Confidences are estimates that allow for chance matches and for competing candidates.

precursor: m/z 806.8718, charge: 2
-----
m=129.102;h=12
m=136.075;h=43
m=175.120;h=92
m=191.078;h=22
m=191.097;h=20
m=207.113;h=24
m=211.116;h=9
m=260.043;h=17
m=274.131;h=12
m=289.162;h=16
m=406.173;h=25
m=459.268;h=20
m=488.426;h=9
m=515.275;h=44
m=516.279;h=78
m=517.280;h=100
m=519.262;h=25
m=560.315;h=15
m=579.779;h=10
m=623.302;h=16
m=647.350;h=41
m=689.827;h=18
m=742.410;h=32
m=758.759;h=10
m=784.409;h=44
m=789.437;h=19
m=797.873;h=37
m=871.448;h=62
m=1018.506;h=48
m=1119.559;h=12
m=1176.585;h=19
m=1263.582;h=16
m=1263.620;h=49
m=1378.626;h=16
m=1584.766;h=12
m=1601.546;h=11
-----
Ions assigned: {"y1": 175.120, "y2": 289.162, "y4": 459.268, "y5": 560.315, "y6": 647.350, "y7": 784.409, "y8": 871.448, "y9": 1018.506, "y10": 1119.559, "y11": 1176.585, "y12": 1263.620, "y13": 1378.626, "y13++": 689.827, "y11-H2O++": 579.779, "y12-H2O++": 623.302, "a2": 207.113, "prec-H2O++": 797.873, "imm. Y": 136.075}
Best match: YADSGTFSHSTAVNR
Match confidence: 0.99
PTMs: none; Molecular formula: C68H101N21O25; Backbone bonds with an ion: 12 of 14; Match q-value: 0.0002; Species: Streptomyces rimosus; Measured neutral mass: 1611.729 Da

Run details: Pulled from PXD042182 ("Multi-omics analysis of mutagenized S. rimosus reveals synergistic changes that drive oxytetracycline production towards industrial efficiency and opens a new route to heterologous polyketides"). Origin (species): Streptomyces rimosus subsp. rimosus. Sample conditions: material: cells. Proteins were digested with trypsin. Spectrometer: Q Exactive HF. Multiply charged fragments may be listed at their singly charged m/z, since the data were charge-deconvoluted.